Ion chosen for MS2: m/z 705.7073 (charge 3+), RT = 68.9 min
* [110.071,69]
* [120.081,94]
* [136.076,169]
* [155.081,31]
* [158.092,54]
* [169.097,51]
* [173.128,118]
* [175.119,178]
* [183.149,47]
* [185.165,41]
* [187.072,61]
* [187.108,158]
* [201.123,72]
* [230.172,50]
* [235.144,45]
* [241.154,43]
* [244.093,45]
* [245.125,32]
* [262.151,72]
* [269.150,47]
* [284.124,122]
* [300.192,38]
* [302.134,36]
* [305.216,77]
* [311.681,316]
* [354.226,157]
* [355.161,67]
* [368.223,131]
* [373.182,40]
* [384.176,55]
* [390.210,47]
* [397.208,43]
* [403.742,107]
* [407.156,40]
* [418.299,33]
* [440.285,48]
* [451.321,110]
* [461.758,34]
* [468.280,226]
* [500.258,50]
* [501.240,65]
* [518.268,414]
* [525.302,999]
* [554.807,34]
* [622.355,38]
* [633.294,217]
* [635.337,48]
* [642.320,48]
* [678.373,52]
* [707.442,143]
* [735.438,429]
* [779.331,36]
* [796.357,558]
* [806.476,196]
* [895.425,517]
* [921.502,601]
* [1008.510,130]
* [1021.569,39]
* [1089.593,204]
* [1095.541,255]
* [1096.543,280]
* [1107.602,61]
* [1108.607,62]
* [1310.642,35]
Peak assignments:
| m/z | ion |
|---|---|
| 175.119 | y1 +R |
| 262.151 | y2 +S |
| 390.210 | y3 +Q |
| 518.268 | y4 +Q |
| 633.294 | y5 +D |
| 796.357 | y6 +Y |
| 895.425 | y7 +V |
| 1008.510 | y8 +I |
| 1095.541 | y9 +S |
| 468.280 | b1 +[TMTpro]-Y |
| 525.302 | b2 +G |
| 622.355 | b3 +P |
| 735.438 | b4 +I |
| 806.476 | b5 +A |
| 921.502 | b6 +D |
| 1107.602 | b8 +VS |
| 158.092 | y1-NH3 |
| 245.125 | y2-NH3 |
| 373.182 | y3-NH3 |
| 500.258 | y4-H2O |
| 501.240 | y4-NH3 |
| 779.331 | y6-NH3 |
| 1089.593 | b8-H2O |
| 440.285 | a1 |
| 707.442 | a4 |
| 155.081 | int. GP |
| 169.097 | int. VS-H2O |
| 173.128 | int. SI-CO |
| 187.072 | int. AD |
| 187.108 | int. VS |
| 201.123 | int. SI |
| 244.093 | int. DQ |
| 284.124 | int. DVS-H2O |
| 300.192 | int. VSI |
| 302.134 | int. DVS |
| 397.208 | int. PIAD |
| 407.156 | int. YDQ |
| 136.076 | imm Y |
| 305.216 | whole tag |
| 1096.543 | y9 M+1 |
| 1108.607 | b8 M+1 |
Peptide candidates: {"[TMTpro]-YGPIADVSIVYDQQSR": 0.99}
PTMs: a TMTpro tag on the N-terminus | Molecular formula: C88[13C]7H148N22[15N]2O30 | Theoretical neutral mass: 2114.0969 Da | Intensity explained: 80% | Order not shown by the fragments: none

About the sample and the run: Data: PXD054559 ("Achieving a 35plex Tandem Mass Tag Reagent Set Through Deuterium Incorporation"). In terms of species, the sample is from Homo sapiens. Conditions of this sample: material: cells. The protease used was trypsin. Fragmentation was carried out by HCD.